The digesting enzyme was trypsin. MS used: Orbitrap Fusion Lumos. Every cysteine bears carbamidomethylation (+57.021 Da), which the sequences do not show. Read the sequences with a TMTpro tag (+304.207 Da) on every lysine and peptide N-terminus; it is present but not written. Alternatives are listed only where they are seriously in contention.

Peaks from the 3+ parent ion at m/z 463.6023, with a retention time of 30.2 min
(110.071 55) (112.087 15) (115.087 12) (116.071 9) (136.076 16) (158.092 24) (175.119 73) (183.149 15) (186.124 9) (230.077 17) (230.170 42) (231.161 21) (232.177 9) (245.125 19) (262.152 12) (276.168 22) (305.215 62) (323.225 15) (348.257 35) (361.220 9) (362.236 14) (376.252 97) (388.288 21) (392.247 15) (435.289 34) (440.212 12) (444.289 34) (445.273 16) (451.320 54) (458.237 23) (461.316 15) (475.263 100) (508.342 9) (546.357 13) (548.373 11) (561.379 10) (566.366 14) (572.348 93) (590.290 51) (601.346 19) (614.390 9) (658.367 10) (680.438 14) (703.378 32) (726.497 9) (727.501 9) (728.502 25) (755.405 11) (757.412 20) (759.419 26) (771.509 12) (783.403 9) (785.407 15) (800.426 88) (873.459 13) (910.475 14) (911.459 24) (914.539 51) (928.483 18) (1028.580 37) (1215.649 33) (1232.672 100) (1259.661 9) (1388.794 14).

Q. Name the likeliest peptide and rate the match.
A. RQPIDNVSR
Match confidence: high

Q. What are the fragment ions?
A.
175.12	y1
262.15	y2
361.22	y3
475.26	y4
590.29	y5
703.38	y6
800.43	y7
928.48	y8
461.32	b1
231.16	b1++
914.54	b5
1028.58	b6
158.09	y1-NH3
245.13	y2-NH3
458.24	y4-NH3
783.40	y7-NH3
910.48	y8-H2O
911.46	y8-NH3
572.35	b2-NH3
561.38	a2
1388.79	precursor
230.08	int. DN
440.21	int. PIDN
112.09	R-NH3 immonium
305.22	cleaved tag

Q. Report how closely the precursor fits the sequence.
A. The computed m/z is 463.6025; the error is therefore -0.4 ppm.

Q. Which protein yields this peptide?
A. Integrator complex subunit 1 (Ints1, Q6P4S8), residues 342 to 350.